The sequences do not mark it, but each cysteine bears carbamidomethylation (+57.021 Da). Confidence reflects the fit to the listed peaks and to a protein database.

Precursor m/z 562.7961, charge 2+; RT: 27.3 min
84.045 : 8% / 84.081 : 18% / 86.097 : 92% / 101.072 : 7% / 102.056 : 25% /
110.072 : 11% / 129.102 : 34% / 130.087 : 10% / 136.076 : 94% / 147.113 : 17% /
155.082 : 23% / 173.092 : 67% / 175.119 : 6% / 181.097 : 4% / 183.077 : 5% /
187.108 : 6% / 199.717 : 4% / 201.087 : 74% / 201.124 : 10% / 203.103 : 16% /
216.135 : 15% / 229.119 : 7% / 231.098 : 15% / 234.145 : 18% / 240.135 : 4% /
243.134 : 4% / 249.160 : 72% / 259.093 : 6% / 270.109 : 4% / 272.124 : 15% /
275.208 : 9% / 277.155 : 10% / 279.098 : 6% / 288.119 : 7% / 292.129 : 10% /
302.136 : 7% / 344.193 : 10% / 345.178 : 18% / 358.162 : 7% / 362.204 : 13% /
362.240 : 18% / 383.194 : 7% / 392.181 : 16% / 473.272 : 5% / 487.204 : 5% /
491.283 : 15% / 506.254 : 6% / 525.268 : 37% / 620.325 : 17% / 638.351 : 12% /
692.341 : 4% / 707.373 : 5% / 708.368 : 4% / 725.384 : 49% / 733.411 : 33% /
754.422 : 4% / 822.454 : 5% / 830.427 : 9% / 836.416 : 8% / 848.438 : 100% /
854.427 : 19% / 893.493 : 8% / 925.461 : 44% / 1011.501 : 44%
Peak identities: 84.045 -> immonium E-H2O, 84.081 -> immonium K-NH3, 86.097 -> immonium L/I, 102.056 -> immonium E, 129.102 -> y1-H2O, 130.087 -> y1-NH3, 136.076 -> immonium Y, 147.113 -> y1, 201.124 -> internal DL-CO, 216.135 -> internal SK, 229.119 -> internal DL, 231.098 -> internal EE-CO, 243.134 -> internal LE, 249.160 -> a2, 259.093 -> internal EE, 275.208 -> y2, 277.155 -> b2, 279.098 -> internal YD, 345.178 -> internal ESK, 358.162 -> internal DLE, 362.240 -> y3, 392.181 -> b3, 473.272 -> y4-H2O, 487.204 -> internal DLEE, 491.283 -> y4, 506.254 -> y8^2, 620.325 -> y5, 733.411 -> y6, 830.427 -> y7-H2O, 848.438 -> y7, 1011.501 -> y8
Assignment: LYDLEESKK
ID confidence: very high
Modifications: none | Molecular formula: C50H81N11O18 | Calculated mass: 1123.5761 Da | Backbone bonds with an ion: 8 of 8 | Protein match: Peptide chain release factor 1 (prfA, A0A0B7H235) | Protein positions: 277-285
Further peaks fit a co-eluting peptide: AEAESLYQSK [z=2] - 201.087 -> b2, 234.145 -> y2, 272.124 -> b3, 362.204 -> y3, 525.268 -> y4, 638.351 -> y5, 725.384 -> y6, 854.427 -> y7, 925.461 -> y8

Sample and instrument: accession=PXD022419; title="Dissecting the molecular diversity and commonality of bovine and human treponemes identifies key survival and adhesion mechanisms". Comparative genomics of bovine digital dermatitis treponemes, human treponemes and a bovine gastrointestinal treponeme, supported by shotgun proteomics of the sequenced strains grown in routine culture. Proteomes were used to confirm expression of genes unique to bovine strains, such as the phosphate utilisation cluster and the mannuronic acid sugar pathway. Protein cleavage by trypsin. Acquisition was done on Q Exactive.